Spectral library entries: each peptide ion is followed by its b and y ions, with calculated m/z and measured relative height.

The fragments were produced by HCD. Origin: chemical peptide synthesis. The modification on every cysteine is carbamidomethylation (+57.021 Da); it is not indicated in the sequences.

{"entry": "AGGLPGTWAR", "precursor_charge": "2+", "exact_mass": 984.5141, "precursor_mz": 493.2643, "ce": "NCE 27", "mz": [129.066,175.119,186.087,299.171,344.182,400.724,533.283,590.305,687.357,857.463], "intensity": [1,1,13,9,31,1,1,5,100,1], "assignment": ["b2","y1","b3","b4","y6(2+)","y7(2+)","y4","y5","y6","y8"]}

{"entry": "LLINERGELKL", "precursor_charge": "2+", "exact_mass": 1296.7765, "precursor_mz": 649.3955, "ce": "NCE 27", "mz": [132.102,227.175,260.197,340.259,373.281,454.302,463.259,479.769,519.801,536.311,559.345,583.345,583.848,592.854,715.446,739.446,796.468,844.489,925.510,958.532,1038.594,1071.616,1166.689,1184.700], "intensity": [2,62,41,6,24,2,5,7,3,51,3,3,39,85,9,5,1,5,66,38,100,46,3,4], "assignment": ["y1","b2","y2","b3","y3","b4","b8(2+)","y8(2+)","b9(2+)","y9(2+)","y5","b5","b10(2+)","y10(2+)","y6","b6","b7","y7","b8","y8","b9","y9","b10","y10"]}

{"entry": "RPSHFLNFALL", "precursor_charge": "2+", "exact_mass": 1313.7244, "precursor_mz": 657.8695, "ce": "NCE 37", "mz": [132.102,245.186,254.161,313.164,369.706,426.727,478.252,500.262,535.780,625.320,738.405,852.448,999.516,1070.553], "intensity": [4,7,3,21,18,100,26,30,7,15,13,25,6,11], "assignment": ["y1","y2","b2","b5(2+)","b6(2+)","b7(2+)","b4","b8(2+)","b9(2+)","b5","b6","b7","b8","b9"]}

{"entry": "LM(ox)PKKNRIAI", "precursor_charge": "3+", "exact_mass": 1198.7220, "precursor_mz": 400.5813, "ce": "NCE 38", "mz": [132.102,203.139,261.127,357.735,421.782,442.760,470.309,472.324,534.821,543.826,586.367,714.462,842.557,939.610], "intensity": [22,11,11,6,28,3,37,9,2,6,45,100,39,5], "assignment": ["y1","y2","b2","y6(2+)","y7(2+)","b7(2+)","y8(2+)","y4","b9(2+)","y9(2+)","y5","y6","y7","y8"]}

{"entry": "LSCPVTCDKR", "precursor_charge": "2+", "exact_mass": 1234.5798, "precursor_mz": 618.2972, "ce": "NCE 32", "mz": [175.119,201.123,303.214,361.154,389.697,418.241,438.224,458.207,518.239,561.755,578.271,679.319,778.388,875.440,1035.471,1122.503], "intensity": [7,4,27,4,2,1,26,2,36,10,6,22,9,100,9,5], "assignment": ["y1","b2","y2","b3","y6(2+)","y3","y7(2+)","b4","y8(2+)","y9(2+)","y4","y5","y6","y7","y8","y9"]}